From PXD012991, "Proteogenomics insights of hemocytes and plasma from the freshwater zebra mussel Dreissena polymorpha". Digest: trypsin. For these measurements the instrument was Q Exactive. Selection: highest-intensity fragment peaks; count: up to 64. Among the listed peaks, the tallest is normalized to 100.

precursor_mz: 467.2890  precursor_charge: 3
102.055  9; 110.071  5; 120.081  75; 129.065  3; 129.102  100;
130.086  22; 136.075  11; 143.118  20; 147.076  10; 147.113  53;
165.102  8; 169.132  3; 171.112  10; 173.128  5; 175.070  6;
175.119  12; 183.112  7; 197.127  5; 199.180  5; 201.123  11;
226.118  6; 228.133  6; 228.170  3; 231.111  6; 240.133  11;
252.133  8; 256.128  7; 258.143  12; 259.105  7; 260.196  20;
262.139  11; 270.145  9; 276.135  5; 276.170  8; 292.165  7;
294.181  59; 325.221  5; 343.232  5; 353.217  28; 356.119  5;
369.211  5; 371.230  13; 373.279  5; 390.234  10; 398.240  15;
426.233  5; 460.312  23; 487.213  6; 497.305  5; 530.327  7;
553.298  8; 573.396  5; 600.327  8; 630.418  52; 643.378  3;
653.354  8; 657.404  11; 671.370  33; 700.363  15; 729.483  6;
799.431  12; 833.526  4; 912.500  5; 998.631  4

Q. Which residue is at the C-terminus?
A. Lysine, written K.

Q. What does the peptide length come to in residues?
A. 14 residues in total.

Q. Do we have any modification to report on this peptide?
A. No modifications to list.

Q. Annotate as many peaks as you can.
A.
147.113 y(1) +K
260.196 y(2) +I
373.279 y(3) +L
460.312 y(4) +S
573.396 y(5) +I
630.418 y(6) +G
729.483 y(7) +V
998.631 y(10) +PTA
175.070 b(2) +SS
671.370 b(7)
129.102 y(1)-H2O
130.086 y(1)-NH3
256.128 b(3)-H2O
653.354 b(7)-H2O
147.076 a(2)
643.378 a(7)
228.133 internal AVG
240.133 internal GIS-H2O
252.133 internal PTA-H2O
258.143 internal GIS
270.145 internal PTA
325.221 internal VKP
369.211 internal PTAV
371.230 internal GISL
398.240 internal KPTA
426.233 internal PTAVG

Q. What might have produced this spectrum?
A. SSVKPTAVGISLIK
Conf.: almost certain, 99%
Close rivals: none found